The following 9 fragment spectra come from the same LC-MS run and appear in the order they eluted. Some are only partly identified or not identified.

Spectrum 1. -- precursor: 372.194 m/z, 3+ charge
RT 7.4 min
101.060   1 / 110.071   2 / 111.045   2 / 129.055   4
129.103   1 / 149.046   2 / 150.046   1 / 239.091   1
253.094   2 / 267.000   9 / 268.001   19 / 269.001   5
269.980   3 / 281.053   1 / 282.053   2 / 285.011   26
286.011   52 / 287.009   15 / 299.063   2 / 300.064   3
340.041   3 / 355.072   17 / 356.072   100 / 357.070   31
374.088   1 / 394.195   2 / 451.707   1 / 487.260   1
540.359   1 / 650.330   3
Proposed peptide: VIDHYTNPR
Certainty: 0.90
Alternatives: none close
Ion assignments:
- y4, 487.26
- y5, 650.33
- y6²⁺, 394.20
- y7²⁺, 451.71
- Imm-H, 110.07

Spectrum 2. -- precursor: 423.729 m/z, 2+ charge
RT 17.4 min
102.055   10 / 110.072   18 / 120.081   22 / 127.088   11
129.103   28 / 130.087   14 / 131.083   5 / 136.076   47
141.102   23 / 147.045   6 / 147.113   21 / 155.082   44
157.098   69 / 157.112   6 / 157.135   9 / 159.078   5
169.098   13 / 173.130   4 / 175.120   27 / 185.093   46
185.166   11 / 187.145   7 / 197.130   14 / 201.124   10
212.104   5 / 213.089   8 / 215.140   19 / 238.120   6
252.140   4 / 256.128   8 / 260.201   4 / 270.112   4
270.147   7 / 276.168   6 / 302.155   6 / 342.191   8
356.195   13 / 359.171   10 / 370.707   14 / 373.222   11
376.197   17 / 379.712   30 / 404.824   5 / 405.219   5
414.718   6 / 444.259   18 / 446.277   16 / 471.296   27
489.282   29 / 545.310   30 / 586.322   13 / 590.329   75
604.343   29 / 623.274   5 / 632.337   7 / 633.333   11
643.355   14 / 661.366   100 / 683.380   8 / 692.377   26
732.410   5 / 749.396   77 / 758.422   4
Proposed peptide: PGFTAPTR
Certainty: 0.99
Alternatives: none close
Ion assignments:
- y1, 175.12
- y2, 276.17
- y3, 373.22
- y4, 444.26
- y5, 545.31
- y6, 692.38
- y7, 749.40
- b2, 155.08
- b3, 302.16
- y3-NH3, 356.20
- a2, 127.09
- int(TAP), 270.15
- Imm-F, 120.08

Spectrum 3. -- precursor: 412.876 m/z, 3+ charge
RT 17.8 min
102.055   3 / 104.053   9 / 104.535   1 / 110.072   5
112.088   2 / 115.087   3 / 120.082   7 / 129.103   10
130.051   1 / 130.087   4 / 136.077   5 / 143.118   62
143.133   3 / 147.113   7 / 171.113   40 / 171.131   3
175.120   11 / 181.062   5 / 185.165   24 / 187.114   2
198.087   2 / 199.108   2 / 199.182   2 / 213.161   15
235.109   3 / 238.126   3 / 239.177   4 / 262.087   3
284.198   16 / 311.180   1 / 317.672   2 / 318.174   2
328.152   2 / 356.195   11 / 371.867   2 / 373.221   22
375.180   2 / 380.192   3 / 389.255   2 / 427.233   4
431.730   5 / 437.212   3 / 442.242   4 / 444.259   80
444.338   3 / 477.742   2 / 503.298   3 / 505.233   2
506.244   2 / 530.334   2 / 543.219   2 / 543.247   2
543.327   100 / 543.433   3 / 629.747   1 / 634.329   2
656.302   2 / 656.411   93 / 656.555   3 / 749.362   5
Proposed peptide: NM(ox)LLDMNNKK
Certainty: 0.90
Alternatives: none close
Ion assignments:
- y1, 147.11
- y3, 389.26
- y4, 503.30
- y5, 634.33
- y5²⁺, 317.67
- y6, 749.36
- y6²⁺, 375.18
- y7²⁺, 431.73
- b2, 262.09
- y1-H2O, 129.10
- y1-NH3, 130.09
- b2-CH4SO, 198.09
- Imm-M, 104.05
Likely interfering peptide: AVIVAPTR (2+, m/z 413.76): b2 171.11, y1 175.12, b3 284.20, y3 373.22, y4 444.26, y5 543.33, y6 656.41

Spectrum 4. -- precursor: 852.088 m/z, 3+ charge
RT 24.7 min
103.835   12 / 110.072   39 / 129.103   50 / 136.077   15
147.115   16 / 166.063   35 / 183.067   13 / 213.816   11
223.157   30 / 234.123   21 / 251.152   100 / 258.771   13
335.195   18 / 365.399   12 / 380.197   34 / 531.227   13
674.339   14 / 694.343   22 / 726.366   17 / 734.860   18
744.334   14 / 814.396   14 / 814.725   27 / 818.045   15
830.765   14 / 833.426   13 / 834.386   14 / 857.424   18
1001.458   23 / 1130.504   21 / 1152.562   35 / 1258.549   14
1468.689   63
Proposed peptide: LHESLYNTKPLQESGYSSANTSK
Certainty: 0.90
Alternatives: none close
Ion assignments:
- y1, 147.12
- y3, 335.20
- y7, 694.34
- y10, 1001.46
- y11, 1130.50
- y14, 1468.69
- y14²⁺, 734.86
- y21²⁺, 1152.56
- y22³⁺, 814.40
- b2, 251.15
- b3, 380.20
- b7, 857.42
- y1-H2O, 129.10
- a2, 223.16
- Imm-H, 110.07
- Imm-Y, 136.08
- y22³⁺ iso1, 814.73

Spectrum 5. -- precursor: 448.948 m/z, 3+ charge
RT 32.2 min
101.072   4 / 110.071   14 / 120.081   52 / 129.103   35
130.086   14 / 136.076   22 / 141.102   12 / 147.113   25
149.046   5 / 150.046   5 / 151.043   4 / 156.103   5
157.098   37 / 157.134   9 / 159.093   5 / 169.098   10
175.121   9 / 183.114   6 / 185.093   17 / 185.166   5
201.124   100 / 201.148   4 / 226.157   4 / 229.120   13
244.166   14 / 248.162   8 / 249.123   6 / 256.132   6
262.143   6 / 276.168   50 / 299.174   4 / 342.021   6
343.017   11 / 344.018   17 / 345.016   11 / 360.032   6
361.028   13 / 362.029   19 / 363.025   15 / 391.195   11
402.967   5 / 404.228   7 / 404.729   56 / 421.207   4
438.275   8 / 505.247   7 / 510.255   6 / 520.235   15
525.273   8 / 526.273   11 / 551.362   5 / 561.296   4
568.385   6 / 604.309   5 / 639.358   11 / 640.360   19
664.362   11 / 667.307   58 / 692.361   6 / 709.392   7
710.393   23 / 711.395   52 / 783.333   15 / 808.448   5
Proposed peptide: KLVNLLEKYPK
Certainty: 0.90
Alternatives: none close
Ion assignments:
- y1, 147.11
- y2, 244.17
- y5, 664.36
- b5, 568.39
- y1-H2O, 129.10
- y1-NH3, 130.09
- y2-H2O, 226.16
- b4-NH3, 438.28
- b5-NH3, 551.36
- Imm-Y, 136.08

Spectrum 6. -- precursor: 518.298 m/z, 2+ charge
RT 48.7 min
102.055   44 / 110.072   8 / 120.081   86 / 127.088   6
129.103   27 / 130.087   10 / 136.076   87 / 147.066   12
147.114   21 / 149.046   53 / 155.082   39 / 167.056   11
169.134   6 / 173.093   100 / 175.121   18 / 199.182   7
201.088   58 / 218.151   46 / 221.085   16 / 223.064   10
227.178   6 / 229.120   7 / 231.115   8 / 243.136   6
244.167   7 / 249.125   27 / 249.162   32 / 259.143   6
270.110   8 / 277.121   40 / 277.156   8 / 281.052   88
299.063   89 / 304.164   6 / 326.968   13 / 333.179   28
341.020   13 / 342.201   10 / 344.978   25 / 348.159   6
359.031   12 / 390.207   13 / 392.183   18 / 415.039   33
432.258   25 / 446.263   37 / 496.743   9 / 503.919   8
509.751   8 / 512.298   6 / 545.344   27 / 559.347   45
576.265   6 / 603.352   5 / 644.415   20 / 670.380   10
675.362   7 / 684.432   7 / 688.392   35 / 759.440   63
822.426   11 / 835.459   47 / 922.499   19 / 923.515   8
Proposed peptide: LYDVLGVTR
Certainty: 0.99
Alternatives: none close
Ion assignments:
- y1, 175.12
- y4, 432.26
- y5, 545.34
- y6, 644.42
- y7, 759.44
- y8, 922.50
- b2, 277.16
- b3, 392.18
- b2-H2O, 259.14
- a2, 249.16
- Imm-Y, 136.08
Likely interfering peptide: AEFEILDAK (2+, m/z 518.27): y1 147.11, b2 201.09, y2 218.15, y3 333.18, b3 348.16, y4 446.26, y5 559.35, y6 688.39, y7 835.46

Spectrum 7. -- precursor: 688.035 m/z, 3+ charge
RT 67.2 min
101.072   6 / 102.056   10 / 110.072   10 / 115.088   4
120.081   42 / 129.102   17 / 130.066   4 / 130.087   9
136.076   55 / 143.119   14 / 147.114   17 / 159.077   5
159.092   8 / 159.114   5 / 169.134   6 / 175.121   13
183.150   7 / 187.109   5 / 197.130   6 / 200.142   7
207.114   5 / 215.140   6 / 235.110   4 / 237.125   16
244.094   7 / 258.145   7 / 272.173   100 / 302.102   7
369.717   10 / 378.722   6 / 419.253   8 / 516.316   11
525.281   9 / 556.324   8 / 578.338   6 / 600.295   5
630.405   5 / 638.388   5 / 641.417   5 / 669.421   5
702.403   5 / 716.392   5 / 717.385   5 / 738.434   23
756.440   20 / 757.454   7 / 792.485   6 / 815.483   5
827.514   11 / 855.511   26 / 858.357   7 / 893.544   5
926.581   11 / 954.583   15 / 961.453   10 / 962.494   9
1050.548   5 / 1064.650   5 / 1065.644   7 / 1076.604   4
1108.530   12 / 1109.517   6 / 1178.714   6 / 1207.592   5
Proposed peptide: RGIATGISVVFSNEMLDPR
Certainty: 0.90
Alternatives: none close
Ion assignments:
- y1, 175.12
- y2, 272.17
- y8, 961.45
- y9, 1108.53
- y10, 1207.59
- b6, 556.32
- b7, 669.42
- b8, 756.44
- b8²⁺, 378.72
- b9, 855.51
- b10, 954.58
- b14²⁺, 716.39
- b8-H2O, 738.43
- b8-H2O²⁺, 369.72
- b9-H2O²⁺, 419.25
- a7, 641.42
- a9, 827.51
- a10, 926.58
- int(TG), 159.08
- int(SV-CO), 159.11
- int(SV), 187.11
- int(FS-CO), 207.11
- int(FS), 235.11
- int(NE), 244.09
- int(GIS), 258.15
- Imm-E, 102.06
- Imm-F, 120.08

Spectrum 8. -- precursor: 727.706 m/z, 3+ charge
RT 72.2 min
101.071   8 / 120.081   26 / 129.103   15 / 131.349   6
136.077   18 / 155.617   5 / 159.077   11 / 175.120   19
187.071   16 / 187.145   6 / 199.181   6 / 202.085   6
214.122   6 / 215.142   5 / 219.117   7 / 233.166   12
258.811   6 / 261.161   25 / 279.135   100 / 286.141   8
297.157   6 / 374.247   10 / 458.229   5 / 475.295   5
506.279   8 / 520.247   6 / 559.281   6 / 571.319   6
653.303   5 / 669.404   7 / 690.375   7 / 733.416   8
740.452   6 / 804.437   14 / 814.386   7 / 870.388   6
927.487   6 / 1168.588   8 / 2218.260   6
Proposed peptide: DAVTALNSLQSNYANIM(ox)AIR
Certainty: 0.90
Alternatives: none close
Ion assignments:
- y1, 175.12
- y4, 506.28
- y6, 733.42
- y7, 804.44
- y10, 1168.59
- b2, 187.07
- b3, 286.14
- b5, 458.23
- b6, 571.32
- y6-CH4SO, 669.40
- a2, 159.08
- Imm-Q, 101.07
- Imm-Y, 136.08

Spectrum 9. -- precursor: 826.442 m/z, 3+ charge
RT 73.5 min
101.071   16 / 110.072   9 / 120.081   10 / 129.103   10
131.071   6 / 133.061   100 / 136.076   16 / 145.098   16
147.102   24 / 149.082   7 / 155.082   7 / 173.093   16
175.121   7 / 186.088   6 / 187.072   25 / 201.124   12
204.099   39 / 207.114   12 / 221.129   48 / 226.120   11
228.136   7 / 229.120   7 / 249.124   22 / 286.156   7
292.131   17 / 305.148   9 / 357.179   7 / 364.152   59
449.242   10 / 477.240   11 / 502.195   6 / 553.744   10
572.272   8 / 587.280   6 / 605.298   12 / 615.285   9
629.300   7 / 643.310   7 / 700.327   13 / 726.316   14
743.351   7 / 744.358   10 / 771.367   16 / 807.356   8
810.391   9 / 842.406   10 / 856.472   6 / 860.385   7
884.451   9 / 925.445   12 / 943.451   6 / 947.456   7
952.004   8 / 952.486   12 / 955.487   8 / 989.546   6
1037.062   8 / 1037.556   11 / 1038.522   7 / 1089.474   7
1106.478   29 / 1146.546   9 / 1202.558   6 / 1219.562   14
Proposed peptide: AYGLGIYVAAEDKHLVSEVLDSK
Certainty: 0.60
Alternatives: none close
Ion assignments:
- y9, 989.55
- y17²⁺, 952.00
- y19²⁺, 1037.06
- b3, 292.13
- y1-H2O, 129.10
- a2, 207.11
- Imm-H, 110.07
- Imm-Y, 136.08
- y19²⁺ iso1, 1037.56
Likely interfering peptide: TFDLQSDANNILAQGEKDAAATAN (3+, m/z 826.73): y1 133.06, y2 204.10, b2 249.12, y3 305.15, b3 364.15, b7 807.36, b10 1106.48, y12 1146.55, b11 1219.56

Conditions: The sample comes from Saccharomyces cerevisiae. The study screens AMPylated (and phosphorylated) proteins in yeast mitochondria from wild-type cells and cells lacking the SelO-family AMPylase Fmp40. Percoll-purified mitochondria from both strains were analysed label-free, alongside Trx3-myc pull-downs from both backgrounds. A role for Atp16 serine 29 modification in ATP synthase coupling was then tested with point mutants. Proteins were digested with trypsin. Spectra were acquired by HCD fragmentation.